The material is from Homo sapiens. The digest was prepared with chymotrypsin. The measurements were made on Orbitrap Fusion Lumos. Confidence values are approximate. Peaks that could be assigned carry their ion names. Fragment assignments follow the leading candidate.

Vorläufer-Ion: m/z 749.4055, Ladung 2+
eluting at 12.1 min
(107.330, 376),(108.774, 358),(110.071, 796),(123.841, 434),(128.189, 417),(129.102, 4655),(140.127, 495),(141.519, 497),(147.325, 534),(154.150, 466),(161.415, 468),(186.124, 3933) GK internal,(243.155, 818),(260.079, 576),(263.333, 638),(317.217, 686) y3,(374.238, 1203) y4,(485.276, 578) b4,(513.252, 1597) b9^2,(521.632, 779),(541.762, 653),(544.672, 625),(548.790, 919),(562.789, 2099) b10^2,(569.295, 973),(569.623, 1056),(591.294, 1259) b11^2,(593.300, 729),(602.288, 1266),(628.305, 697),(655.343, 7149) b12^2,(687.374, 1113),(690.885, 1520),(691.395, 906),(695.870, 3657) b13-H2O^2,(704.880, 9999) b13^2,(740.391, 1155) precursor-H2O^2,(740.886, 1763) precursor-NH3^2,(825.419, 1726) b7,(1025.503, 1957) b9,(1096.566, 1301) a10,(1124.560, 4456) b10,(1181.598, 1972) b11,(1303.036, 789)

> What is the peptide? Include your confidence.
AKERQPDEAVGKVA
Probability correct: 98%
Close rivals: nothing close

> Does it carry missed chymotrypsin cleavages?
No missed sites.